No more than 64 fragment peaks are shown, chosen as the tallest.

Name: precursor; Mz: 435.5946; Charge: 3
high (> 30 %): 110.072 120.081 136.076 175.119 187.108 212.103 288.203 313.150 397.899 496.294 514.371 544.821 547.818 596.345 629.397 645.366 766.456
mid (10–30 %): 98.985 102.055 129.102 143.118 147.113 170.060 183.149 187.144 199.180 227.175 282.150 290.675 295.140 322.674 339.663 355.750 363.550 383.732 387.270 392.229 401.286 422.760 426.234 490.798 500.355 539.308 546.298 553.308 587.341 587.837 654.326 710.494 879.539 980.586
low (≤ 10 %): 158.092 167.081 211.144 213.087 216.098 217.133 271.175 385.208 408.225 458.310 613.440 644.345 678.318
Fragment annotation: 175.119 (y1+), 288.203 (y2+), 401.286 (y3+), 514.371 (y4+), 629.397 (y5+), 766.456 (y6+), 383.732 (y6++), 879.539 (y7+), 980.586 (y8+), 490.798 (y8++), 547.818 (y9++), 596.345 (y10++), 397.899 (y10+++), 211.144 (b2+), 426.234 (b4+), 158.092 (y1-NH3+), 271.175 (y2-NH3+), 587.341 (y10-H2O++), 587.837 (y10-NH3++), 408.225 (b4-H2O+), 183.149 (a2+), 199.180 (int(LI-CO)), 212.103 (int(PN)), 216.098 (int(NT)), 227.175 (int(LI)), 295.140 (int(PNT-H2O)), 313.150 (int(PNT)), 678.318 (int(PNTLHD)), 110.072 (imm. H)
Sequence: IPNTLHDLILR, probability 0.99
Modifications: none
Elemental formula: C59H101N17O16
Calculated mass: 1303.7612 Da
Precursor mass error: +0.6 ppm
Backbone bonds with an ion: 10 of 10
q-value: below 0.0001
Neutral mass: 1303.762 Da
Residues whose order the peaks leave open: none

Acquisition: Sample details: organism: Synechococcus; treatment: cyanophage infection. enzyme=trypsin. Acquisition: HCD on Q Exactive.